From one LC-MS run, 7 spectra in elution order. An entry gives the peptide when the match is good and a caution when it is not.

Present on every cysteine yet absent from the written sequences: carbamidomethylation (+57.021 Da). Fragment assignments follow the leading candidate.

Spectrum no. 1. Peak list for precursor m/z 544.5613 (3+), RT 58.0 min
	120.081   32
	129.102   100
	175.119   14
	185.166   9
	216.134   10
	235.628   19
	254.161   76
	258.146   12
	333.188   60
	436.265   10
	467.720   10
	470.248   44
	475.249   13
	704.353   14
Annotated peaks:
175.119 y(1)+ +R
333.188 y(3)+ +SA
470.248 y(4)+ +H
235.628 y(4)++
704.353 y(6)+ +SF
467.720 y(8)++ +TE
258.146 b(2)+ +KE
120.081 Imm-F
Best match: KES[+79.9663]TGDTESFHSAR, probability 0.60; or KEST[+79.9663]GDTESFHSAR, probability 0.20; or KESTGDT[+79.9663]ESFHSAR, probability 0.10
Too few site-determining ions to place the modification firmly.

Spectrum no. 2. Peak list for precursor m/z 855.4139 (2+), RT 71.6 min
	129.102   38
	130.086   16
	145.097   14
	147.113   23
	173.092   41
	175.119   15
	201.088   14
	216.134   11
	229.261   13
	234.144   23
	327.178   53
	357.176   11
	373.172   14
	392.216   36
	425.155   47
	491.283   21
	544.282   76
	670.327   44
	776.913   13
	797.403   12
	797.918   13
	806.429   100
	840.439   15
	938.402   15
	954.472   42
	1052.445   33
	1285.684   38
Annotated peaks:
147.113 y(1)+ +K
234.144 y(2)+ +S
392.216 y(4)+ +SA
491.283 y(5)+ +V
1285.684 y(12)+
425.155 b(3)+ +SRT[+79.9663]
129.102 y(1)-H2O+
130.086 y(1)-NH3+
216.134 y(2)-H2O+
327.178 b(3)-H3PO4+
806.429 precursor-H3PO4++
357.176 LQD internal
373.172 DVSA internal
Best match: SRT[+79.9663]PVNQLQDVSASK, probability 0.70; or S[+79.9663]RTPVNQLQDVSASK, probability 0.20
Too few site-determining ions to place the modification firmly.

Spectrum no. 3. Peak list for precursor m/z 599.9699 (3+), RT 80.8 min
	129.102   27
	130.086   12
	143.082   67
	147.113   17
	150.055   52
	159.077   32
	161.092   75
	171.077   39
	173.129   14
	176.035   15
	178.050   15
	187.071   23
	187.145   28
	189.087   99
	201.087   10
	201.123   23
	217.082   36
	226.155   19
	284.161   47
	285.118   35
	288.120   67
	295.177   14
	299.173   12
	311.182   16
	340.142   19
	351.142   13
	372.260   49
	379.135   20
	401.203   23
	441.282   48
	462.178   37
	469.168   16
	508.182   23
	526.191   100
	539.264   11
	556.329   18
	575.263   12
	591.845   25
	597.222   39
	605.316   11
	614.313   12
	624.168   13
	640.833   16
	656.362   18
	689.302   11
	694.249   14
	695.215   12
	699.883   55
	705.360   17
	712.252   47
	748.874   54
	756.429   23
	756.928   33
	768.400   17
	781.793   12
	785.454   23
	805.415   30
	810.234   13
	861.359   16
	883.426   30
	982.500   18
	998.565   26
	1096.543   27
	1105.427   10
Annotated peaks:
147.113 y(1)+ +K
372.260 y(3)+ +PK
539.264 y(4)+ +S[+79.9663]
768.400 y(6)+ +TK
883.426 y(7)+ +D
982.500 y(8)+ +V
1096.543 y(9)+ +N
605.316 y(10)++ +L
640.833 y(11)++ +A
705.360 y(12)++ +E
748.874 y(13)++ +S
805.415 y(14)++ +L
189.087 b(2)+ +ST
129.102 y(1)-H2O+
130.086 y(1)-NH3+
441.282 y(4)-H3PO4+
785.454 y(7)-H3PO4+
998.565 y(9)-H3PO4+
556.329 y(10)-H3PO4++
591.845 y(11)-H3PO4++
656.362 y(12)-H3PO4++
699.883 y(13)-H3PO4++
756.429 y(14)-H3PO4++
171.077 b(2)-H2O+
284.161 b(3)-H2O+
161.092 a(2)+
173.129 LS-CO internal
201.087 EA internal
201.123 LS internal
217.082 SE internal
226.155 PK internal
288.120 SEA internal
299.173 ALN internal
401.203 LSEA internal
756.928 y(14)-H3PO4++ M+1
Best match: STLSEALNVDTKS[+79.9663]PKK, probability 0.99
Elemental formula: C73H129N20O30P

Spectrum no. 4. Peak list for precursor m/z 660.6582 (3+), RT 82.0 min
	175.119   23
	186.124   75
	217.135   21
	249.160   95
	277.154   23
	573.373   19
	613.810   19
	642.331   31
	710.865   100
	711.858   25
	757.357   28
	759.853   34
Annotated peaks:
175.119 y(1)+ +R
642.331 y(6)+
757.357 y(7)+ +D
759.853 y(14)++
277.154 b(2)+ +YL
613.810 y(12)-H3PO4++
710.865 y(14)-H3PO4++
249.160 a(2)+
186.124 GK internal
Best match: YLGKPPS[+79.9663]VTSIDSGHVSR, probability 0.45; or YLGKPPSVTS[+79.9663]IDSGHVSR, probability 0.25; or YLGKPPSVT[+79.9663]SIDSGHVSR, probability 0.20
Too few site-determining ions to place the modification firmly.

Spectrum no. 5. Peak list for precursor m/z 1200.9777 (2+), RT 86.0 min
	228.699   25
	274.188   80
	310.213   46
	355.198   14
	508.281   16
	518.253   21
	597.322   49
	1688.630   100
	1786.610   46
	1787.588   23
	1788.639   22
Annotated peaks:
274.188 y(2)+ +VR
518.253 y(4)+ +ED
1786.610 y(14)+
1688.630 y(14)-H3PO4+
310.213 b(3)-H2O+
597.322 b(6)-H2O+
Best match: LTLASEPEES[+79.9663]EEEEDDEDVR, probability 0.60

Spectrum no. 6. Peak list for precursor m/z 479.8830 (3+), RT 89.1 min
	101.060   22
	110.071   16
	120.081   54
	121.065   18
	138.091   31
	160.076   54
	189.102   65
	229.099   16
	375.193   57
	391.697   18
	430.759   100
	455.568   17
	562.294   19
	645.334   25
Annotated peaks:
645.334 y(6)+
391.697 y(7)++ +H
562.294 y(10)++ +PMI
375.193 y(10)+++
110.071 Imm-H
120.081 Imm-F
Best match: S[+79.9663]FPMIHGGQEVR, probability 0.90
Elemental formula: C59H93N18O20PS

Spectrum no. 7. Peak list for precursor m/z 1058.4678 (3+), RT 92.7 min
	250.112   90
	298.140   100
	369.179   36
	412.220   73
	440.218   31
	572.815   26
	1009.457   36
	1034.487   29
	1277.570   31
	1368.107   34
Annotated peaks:
298.140 b(3)+ +APE
369.179 b(4)+ +A
440.218 b(5)+ +A
1009.457 b(11)+
1277.570 b(14)+ +PGN
412.220 a(5)+
Best match: APEAAPQGSEAPGNPAEAEDS[+79.9663]DEDIADALKK, probability 0.55

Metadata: The sample under study is from Caenorhabditis elegans. Young adult worms sonicated in PTS buffer; biotinylated proteins enriched on streptavidin agarose; reduced, alkylated, trypsin digested, detergent removed, C18 desalted. Sample conditions: material: whole animals, neuronal proteins labelled by TurboID; genotype: pan-neuronal pkc-1(A160E) gain of function; pan-neuronal TurboID; time: young adult; extract: streptavidin-enriched proteins, phosphopeptides. Digestion of the proteins employed trypsin. Which instrument and fragmentation? Q Exactive HF and HCD.